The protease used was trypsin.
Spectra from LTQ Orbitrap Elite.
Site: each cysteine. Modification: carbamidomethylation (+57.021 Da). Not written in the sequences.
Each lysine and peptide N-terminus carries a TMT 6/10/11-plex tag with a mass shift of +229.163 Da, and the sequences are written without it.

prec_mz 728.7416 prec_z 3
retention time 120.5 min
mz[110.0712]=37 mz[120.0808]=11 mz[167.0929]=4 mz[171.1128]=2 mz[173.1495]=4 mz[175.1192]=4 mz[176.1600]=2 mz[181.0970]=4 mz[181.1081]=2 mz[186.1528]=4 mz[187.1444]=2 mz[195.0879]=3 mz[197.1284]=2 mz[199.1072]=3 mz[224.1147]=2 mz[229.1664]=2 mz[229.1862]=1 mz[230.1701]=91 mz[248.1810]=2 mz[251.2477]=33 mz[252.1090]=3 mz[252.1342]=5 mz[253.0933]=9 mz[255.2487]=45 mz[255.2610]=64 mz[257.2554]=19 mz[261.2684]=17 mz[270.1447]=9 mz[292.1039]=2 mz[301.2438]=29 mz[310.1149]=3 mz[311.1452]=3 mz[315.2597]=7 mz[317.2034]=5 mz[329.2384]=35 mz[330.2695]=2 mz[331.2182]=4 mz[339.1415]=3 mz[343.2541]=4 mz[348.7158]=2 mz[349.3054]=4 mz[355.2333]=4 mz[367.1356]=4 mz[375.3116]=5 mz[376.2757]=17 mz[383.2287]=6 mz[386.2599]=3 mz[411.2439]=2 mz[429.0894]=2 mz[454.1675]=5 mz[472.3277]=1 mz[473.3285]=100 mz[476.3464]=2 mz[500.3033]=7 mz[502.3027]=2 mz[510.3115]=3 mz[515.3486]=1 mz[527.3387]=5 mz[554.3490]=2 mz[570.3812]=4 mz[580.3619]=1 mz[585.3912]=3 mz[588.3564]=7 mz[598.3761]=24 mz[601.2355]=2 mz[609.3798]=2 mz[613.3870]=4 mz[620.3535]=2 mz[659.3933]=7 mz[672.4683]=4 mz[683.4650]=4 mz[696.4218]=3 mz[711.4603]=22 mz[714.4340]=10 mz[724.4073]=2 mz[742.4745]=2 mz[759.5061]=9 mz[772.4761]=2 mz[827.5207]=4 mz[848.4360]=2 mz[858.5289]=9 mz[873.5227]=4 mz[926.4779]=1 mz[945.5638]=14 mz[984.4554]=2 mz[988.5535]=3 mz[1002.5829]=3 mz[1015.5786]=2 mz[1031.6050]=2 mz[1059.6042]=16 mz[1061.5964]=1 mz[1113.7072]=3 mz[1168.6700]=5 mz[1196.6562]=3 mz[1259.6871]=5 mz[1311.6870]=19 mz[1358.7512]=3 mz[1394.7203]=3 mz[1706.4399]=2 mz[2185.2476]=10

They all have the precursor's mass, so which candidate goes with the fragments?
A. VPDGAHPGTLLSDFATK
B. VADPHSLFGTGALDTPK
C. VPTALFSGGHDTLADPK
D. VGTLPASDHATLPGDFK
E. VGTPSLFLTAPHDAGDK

C = VPTALFSGGHDTLADPK. Ion types: b and y; matched: 2 for A, 6 for B, 17 for C, 3 for D and 3 for E.

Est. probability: 0.99
Peak labels: {"376.2757": "y1 +K", "473.3285": "y2 +P", "588.3564": "y3 +D", "659.3933": "y4 +A", "772.4761": "y5 +L", "873.5227": "y6 +T", "988.5535": "y7 +D", "329.2384": "b1 +V", "527.3387": "b3 +PT", "598.3761": "b4 +A", "711.4603": "b5 +L", "858.5289": "b6 +F", "945.5638": "b7 +S", "1002.5829": "b8 +G", "1059.6042": "b9 +G", "1196.6562": "b10 +H", "1311.6870": "b11 +D", "580.3619": "b4-H2O", "1394.7203": "b12-H2O", "301.2438": "a1", "570.3812": "a4", "683.4650": "a5", "1031.6050": "a9", "1168.6700": "a10", "167.0929": "internal-GH-CO", "171.1128": "internal-PT-CO", "181.0970": "internal-PT-H2O", "195.0879": "internal-GH", "199.1072": "internal-PT", "252.1090": "internal-GGH", "252.1342": "internal-PTA-H2O", "253.0933": "internal-HD", "270.1447": "internal-PTA", "310.1149": "internal-GHD", "339.1415": "internal-SGGH", "367.1356": "internal-GGHD", "383.2287": "internal-PTAL", "110.0712": "imm(H)", "120.0808": "imm(F)", "230.1701": "intact tag"}
Looks chimeric with: VGNLTIVAQDADNLKR (3+), giving y1 175.1192, b2 386.2599, b3 500.3033, b4 613.3870, b5 714.4340, y4 759.5061, b6 827.5207, y9 1259.6871, y10 1358.7512